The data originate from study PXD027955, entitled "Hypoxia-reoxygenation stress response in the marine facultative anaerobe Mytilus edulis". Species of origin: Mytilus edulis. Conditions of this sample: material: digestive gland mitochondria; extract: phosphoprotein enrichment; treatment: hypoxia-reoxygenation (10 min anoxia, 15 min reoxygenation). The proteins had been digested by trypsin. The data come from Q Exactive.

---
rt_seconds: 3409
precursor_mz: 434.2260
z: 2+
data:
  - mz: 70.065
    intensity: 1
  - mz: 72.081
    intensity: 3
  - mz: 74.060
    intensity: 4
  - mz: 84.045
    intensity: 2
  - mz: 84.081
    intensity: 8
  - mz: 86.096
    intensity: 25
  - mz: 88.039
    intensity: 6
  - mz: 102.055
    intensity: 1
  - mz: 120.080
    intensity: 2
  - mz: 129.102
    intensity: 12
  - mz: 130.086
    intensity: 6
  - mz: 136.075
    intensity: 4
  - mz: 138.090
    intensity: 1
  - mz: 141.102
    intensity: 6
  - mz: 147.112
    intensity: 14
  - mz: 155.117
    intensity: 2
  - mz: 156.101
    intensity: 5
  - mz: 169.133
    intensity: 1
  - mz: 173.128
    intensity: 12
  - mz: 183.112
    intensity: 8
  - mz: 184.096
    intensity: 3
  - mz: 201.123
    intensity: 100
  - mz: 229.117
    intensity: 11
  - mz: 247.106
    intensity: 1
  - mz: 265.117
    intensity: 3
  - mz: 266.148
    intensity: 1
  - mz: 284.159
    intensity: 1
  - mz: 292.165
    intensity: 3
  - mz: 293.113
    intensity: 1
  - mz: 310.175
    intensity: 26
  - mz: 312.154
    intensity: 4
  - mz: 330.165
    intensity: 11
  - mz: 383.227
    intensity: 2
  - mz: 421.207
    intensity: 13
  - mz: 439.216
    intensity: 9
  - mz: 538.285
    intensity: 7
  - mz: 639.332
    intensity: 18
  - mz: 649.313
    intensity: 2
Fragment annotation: 72.081 (imm(V)), 74.060 (imm(T)), 84.045 (imm(E-H2O)), 84.081 (imm(K-NH3)), 86.096 (imm(L/I)), 88.039 (a1), 102.055 (imm(E)), 129.102 (y1-H2O), 130.086 (y1-NH3), 136.075 (imm(Y)), 147.112 (y1), 201.123 (a2), 229.117 (b2), 265.117 (int EY-CO), 292.165 (y2-H2O), 293.113 (int EY), 310.175 (y2), 312.154 (b3-H2O), 330.165 (b3), 421.207 (y3-H2O), 439.216 (y3), 538.285 (y4), 639.332 (y5)
Likeliest peptide: DLTVEYK
Probability correct: 99%
PTMs: none | Calculated mass: 866.4385 Da | Precursor error: -1.3 ppm | Precursor neutral mass: 866.437 Da | Order not shown by the fragments: D1-L2